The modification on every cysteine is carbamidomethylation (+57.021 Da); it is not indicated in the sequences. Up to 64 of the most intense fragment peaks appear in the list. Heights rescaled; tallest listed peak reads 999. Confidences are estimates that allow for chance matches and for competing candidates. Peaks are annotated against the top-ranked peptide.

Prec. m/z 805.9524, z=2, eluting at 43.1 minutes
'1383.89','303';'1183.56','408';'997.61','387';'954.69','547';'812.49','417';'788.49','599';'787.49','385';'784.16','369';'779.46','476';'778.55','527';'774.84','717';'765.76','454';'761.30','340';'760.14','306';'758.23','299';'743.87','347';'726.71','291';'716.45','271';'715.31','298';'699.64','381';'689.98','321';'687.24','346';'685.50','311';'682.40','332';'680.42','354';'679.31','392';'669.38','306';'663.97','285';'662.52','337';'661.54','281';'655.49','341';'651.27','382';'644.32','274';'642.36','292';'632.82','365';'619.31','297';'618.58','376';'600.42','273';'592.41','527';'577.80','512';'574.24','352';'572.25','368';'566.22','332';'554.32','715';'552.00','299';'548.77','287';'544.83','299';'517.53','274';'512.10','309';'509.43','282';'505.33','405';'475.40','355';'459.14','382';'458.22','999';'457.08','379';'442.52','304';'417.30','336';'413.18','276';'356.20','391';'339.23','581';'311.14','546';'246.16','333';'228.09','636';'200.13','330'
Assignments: {"246.16": "y2 +VK", "458.22": "y4 +PD", "812.49": "y7 +LQL", "1183.56": "y10 +EEI", "592.41": "y10^2", "1383.89": "y12 +SI", "228.09": "b2 +NL", "200.13": "a2", "459.14": "y4 M+1"}
Matches:
1. NLSIEEILQLPDVK, probability 0.65

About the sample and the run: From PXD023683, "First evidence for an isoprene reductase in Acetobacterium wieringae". Sample details: organism: enrichment culture (Acetobacterium wieringae and Comamonas sp.); material: cells; medium: H2/bicarbonate minimal medium; treatment: isoprene; time: 10 days. Protease used: trypsin. Acquisition details: instrument Orbitrap Fusion Lumos, fragmentation HCD. The fragment scans are low resolution (about ±0.5 m/z).